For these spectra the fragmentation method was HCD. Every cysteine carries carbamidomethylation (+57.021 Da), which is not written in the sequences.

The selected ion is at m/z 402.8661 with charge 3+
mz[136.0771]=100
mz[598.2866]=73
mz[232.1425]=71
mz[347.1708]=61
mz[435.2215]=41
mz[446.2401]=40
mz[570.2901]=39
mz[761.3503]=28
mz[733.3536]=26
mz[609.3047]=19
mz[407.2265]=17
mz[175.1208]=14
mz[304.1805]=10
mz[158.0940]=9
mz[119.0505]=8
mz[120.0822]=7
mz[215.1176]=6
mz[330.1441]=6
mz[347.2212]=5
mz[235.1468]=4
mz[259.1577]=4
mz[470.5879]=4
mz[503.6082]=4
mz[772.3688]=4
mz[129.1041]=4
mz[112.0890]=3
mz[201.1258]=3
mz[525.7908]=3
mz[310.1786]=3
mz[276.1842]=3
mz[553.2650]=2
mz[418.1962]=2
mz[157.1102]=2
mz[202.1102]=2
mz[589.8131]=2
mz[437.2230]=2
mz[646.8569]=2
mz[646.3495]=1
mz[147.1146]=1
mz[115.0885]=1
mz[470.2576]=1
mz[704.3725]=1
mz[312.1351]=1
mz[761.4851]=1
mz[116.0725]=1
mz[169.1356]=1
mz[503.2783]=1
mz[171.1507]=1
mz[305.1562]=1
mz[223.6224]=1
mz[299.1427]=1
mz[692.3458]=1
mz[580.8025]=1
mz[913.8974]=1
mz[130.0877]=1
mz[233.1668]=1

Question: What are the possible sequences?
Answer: RFMYYVDGR (prob. 99%)

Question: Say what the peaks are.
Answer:
R-NH3 immonium 112.09
F immonium 120.08
Y immonium 136.08
y1-H2O 157.11
y1-NH3 158.09
y1 175.12
y2-NH3 215.12
y4++ 223.62
y2 232.14
a2 276.18
b2 304.18
y5++ 305.16
y3-NH3 330.14
y3 347.17
a3 407.23
b3-NH3 418.20
b3 435.22
y4 446.24
a4 570.29
b4 598.29
y5 609.30
a5 733.35
b5 761.35
y6 772.37

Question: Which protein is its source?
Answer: Toll/interleukin-1 receptor domain-containing adapter protein (TIRAP, P58753), residues 192 to 200.

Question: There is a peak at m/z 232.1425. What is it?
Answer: The annotation at m/z 232.1425 is y2, which stands for the last 2 residues (GR), charge 1+.